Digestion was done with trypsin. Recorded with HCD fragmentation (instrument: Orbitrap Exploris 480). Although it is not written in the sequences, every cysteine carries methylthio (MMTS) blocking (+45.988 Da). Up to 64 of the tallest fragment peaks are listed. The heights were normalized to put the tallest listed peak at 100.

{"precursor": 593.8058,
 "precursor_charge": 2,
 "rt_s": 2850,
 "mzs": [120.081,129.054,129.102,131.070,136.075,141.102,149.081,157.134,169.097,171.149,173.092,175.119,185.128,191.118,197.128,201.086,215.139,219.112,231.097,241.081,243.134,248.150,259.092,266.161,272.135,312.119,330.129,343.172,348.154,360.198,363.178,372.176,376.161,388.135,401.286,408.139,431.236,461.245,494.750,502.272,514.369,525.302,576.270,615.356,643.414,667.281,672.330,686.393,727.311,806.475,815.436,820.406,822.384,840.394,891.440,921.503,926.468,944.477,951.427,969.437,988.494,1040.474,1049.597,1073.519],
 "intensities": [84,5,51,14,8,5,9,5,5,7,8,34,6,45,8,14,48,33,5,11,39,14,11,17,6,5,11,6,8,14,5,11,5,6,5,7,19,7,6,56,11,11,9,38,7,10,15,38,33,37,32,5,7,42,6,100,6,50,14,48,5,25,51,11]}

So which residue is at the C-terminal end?
It is arginine (R).

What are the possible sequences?
* LEEEAIAAANR | firm

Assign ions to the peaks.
{"y5": 502.272, "y9": 944.477, "a2": 215.139, "b2": 243.134, "y6": 615.356, "y7": 686.393, "y1": 175.119, "y8": 815.436, "y4": 431.236, "y3": 360.198, "int EEA": 330.129, "y10": 1073.519, "b3": 372.176, "y2-NH3": 272.135, "int EEE": 388.135, "y9-H2O": 926.468, "y3-NH3": 343.172, "int EEA-H2O": 312.119}

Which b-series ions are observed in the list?
b2 and b3.

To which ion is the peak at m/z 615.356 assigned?
m/z 615.356, ion y6, the last 6 residues (IAAANR), charge 1+.